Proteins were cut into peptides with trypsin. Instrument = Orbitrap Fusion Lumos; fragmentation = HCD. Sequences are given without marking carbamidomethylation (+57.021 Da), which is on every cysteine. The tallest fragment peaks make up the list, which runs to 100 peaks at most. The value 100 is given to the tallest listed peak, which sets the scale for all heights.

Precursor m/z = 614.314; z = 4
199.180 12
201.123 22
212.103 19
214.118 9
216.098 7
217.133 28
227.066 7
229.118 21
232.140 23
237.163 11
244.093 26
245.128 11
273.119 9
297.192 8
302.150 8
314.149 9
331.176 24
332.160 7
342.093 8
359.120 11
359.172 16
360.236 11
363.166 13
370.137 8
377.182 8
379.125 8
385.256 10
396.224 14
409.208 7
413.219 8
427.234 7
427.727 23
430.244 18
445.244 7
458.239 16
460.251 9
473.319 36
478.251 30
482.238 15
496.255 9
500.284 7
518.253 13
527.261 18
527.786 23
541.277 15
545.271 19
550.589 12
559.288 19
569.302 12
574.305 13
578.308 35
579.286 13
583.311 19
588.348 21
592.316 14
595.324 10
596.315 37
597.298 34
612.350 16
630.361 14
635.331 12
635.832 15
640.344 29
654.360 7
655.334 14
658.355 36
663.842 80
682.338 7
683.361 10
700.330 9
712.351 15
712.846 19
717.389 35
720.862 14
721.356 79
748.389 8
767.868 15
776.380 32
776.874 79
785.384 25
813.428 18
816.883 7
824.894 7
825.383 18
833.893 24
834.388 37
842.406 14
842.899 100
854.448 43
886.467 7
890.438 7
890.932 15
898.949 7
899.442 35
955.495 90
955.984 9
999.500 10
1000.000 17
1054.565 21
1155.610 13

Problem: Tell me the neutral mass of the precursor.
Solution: In daltons, 2453.227, from (m/z − 1.00728) × 4.

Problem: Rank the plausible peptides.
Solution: {"VGGPFSLIDQNGNTVTHEDLKGR": "99%"}

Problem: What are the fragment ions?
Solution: 232.140: y_2 +GR, 360.236: y_3 +K, 473.319: y_4 +L, 237.163: y_4^2, 588.348: y_5 +D, 717.389: y_6 +E, 854.448: y_7 +H, 427.727: y_7^2, 955.495: y_8 +T, 478.251: y_8^2, 1054.565: y_9 +V, 527.786: y_9^2, 1155.610: y_10 +T, 578.308: y_10^2, 635.331: y_11^2 +N, 663.842: y_12^2 +G, 720.862: y_13^2 +N, 842.406: y_15^2 +DQ, 898.949: y_16^2 +I, 214.118: b_3 +VGG, 458.239: b_5 +PF, 545.271: b_6 +S, 658.355: b_7 +L, 886.467: b_9 +ID, 569.302: y_10-H2O^2, 655.334: y_12-NH3^2, 712.351: y_13-NH3^2, 776.380: y_14-NH3^2, 833.893: y_15-NH3^2, 890.438: y_16-NH3^2, 527.261: b_6-H2O, 640.344: b_7-H2O, 430.244: a_5, 630.361: a_7, 212.103: internal-GGP, 273.119: internal-GNT, 302.150: internal-GPF, 314.149: internal-PFS-H2O, 332.160: internal-PFS, 359.172: internal-GGPF, 445.244: internal-PFSL, 635.832: y_11^2 M+1, 712.846: y_13-NH3^2 M+1, 834.388: y_15-NH3^2 M+1, 890.932: y_16-NH3^2 M+1

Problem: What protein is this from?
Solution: Cytochrome c oxidase-like protein (CTHT_0014210, G0S1N2, Chaetomium thermophilum), residues 118 to 140.